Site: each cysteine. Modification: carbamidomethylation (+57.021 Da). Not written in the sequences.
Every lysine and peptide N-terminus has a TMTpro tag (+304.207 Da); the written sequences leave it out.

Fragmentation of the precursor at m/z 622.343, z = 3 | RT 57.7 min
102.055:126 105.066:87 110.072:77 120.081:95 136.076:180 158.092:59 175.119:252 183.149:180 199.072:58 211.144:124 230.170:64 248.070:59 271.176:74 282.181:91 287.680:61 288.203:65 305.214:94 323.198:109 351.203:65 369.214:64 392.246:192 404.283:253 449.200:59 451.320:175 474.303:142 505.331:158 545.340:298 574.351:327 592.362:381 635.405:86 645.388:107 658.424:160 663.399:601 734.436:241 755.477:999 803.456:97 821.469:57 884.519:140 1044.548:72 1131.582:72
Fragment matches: y1 = 175.119, y2 = 288.203, y4 = 474.303, y5 = 545.340, y6 = 658.424, y7 = 755.477, y8 = 884.519, y9 = 1044.548, y10 = 1131.582, b1 = 392.246, b2 = 505.331, b3 = 592.362, b4 = 663.399, b5 = 734.436, b6 = 821.469, y1-NH3 = 158.092, y2-NH3 = 271.176, b3-H2O = 574.351, b4-H2O = 645.388, b6-H2O = 803.456, a4 = 635.405, PL-CO internal = 183.149, PL internal = 211.144, SC internal = 248.070, PLA internal = 282.181, PLAS internal = 369.214, E immonium = 102.055, cleaved tag = 305.214
Proposed peptides:
#1 SLSAASCEPLASVLR (0.99)
Matched intensity: 81% | Protein: Ribonuclease inhibitor (RNH1, P13489) | Protein's organism: Homo sapiens | Precursor neutral mass: 1864.007 Da | Termini: one end was not made by the enzyme | Residues the ladder does not order: S12-V13

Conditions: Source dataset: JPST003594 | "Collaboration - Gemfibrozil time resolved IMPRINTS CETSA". The sample was taken from Homo sapiens. Experimental condition: strain: PC3; fraction: 12. Peptides were produced with trypsin as the protease. Fragmentation by HCD; spectra measured on Q Exactive.